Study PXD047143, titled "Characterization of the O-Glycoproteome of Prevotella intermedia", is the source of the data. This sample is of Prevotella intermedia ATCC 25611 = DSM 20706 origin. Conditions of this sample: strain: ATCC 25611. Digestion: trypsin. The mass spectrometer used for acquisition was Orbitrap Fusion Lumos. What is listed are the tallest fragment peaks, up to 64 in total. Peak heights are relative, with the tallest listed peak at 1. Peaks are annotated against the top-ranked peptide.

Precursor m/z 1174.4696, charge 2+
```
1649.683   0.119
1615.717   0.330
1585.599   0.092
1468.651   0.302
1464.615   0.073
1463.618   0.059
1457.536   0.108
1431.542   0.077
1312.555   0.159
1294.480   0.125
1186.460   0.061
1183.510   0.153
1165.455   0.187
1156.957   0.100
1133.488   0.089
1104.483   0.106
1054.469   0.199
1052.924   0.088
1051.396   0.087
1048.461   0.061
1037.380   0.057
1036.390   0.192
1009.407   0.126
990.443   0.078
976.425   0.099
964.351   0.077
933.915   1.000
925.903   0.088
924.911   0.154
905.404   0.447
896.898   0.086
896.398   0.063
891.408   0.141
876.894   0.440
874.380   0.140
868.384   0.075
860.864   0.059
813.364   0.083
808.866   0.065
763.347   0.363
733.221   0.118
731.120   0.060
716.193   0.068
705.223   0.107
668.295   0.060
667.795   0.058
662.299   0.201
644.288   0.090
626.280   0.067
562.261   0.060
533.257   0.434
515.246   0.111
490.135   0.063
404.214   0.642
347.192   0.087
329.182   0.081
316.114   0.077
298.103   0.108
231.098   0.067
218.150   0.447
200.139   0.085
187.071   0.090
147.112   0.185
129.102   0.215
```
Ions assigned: 147.112: y1 +K, 218.150: y2 +A, 347.192: y3 +E, 404.214: y4 +G, 533.257: y5 +E, 662.299: y6 +E, 763.347: y7 +T, 891.408: y8 +Q, 1054.469: y9 +Y, 1183.510: y10 +E, 1312.555: y11 +E, 1468.651: y12 +R, 1615.717: y13 +F, 876.894: y14++ +H, 905.404: y15++ +G, 933.915: y16++ +G, 1009.407: y17++ +C(triox), 1052.924: y18++ +S, 733.221: b7, 1036.390: b9 +FR, 1294.480: b11 +EE, 1457.536: b12 +Y, 1585.599: b13 +Q, 129.102: y1-H2O, 200.139: y2-H2O, 329.182: y3-H2O, 515.246: y5-H2O, 644.288: y6-H2O, 874.380: y8-NH3, 868.384: y14-NH3++, 896.398: y15-H2O++, 896.898: y15-NH3++, 924.911: y16-H2O++, 716.193: b7-NH3, 964.351: b16-NH3++, 705.223: a7, 187.071: int(EG), 231.098: int(TE), 298.103: int(EEG-H2O), 316.114: int(EEG), 562.261: int(FREE)
Assignment: NESC(triox)GGHFREEYQTEEGEAK
Reliability: very likely, 90%
PTMs: trioxidation on C4
Calculated monoisotopic mass: 2346.9295 Da
Precursor error: -2.1 ppm
Bonds covered: 18 of 19
Taxon: Prevotella intermedia
Neutral mass: 2346.925 Da
Stretches of unproven order: N1-E2